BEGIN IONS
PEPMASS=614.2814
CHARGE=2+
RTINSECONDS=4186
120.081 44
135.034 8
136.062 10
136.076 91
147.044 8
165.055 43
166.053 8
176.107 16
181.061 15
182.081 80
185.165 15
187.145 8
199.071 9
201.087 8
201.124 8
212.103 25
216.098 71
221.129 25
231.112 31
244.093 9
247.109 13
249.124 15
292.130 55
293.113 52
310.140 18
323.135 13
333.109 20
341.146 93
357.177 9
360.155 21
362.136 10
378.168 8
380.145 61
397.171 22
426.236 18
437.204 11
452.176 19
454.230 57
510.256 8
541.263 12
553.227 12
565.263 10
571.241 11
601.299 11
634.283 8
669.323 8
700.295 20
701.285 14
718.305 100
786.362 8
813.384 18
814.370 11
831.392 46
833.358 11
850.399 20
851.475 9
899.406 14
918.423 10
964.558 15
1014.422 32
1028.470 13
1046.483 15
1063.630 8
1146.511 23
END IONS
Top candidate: FTEPNEISQY (confidence 0.99)
Mods: none
Elemental formula: C55H78N12O20
Matched intensity: 73%
Protein match: TIP41-like protein (TIPRL, O75663)
Location: 232-241
Species: Homo sapiens
Measured neutral mass: 1226.548 Da
Residues the ladder does not order: F1-T2, P4-E6
Peak annotations:
imm. F: 120.081
imm. Y: 136.076
y1: 182.081
internal IS: 201.124
internal PN: 212.103
internal SQ: 216.098
a2: 221.129
b2-18: 231.112
internal NE: 244.093
b2: 249.124
y2-18: 292.130
y2-17: 293.113
y2: 310.140
internal EPN-18: 323.135
internal EPN: 341.146
internal NEI: 357.177
b3-18: 360.155
b3: 378.168
y3-17: 380.145
y3: 397.171
internal PNEI: 454.230
y4: 510.256
internal PNEIS: 541.263
internal PNEISQ: 669.323
b6-18: 700.295
b6-17: 701.285
b6: 718.305
b7-18: 813.384
b7-17: 814.370
b7: 831.392
y7: 850.399
b8: 918.423
b9-18: 1028.470
b9: 1046.483

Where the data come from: Sample from Homo sapiens. Recorded for this sample: material: primary tumor tissue (colon); clinical group: colorectal adenocarcinoma; extract: HLA class I peptides (W6/32 immunoprecipitation). The samples were not digested with a protease. Instrument used: Orbitrap Ascend.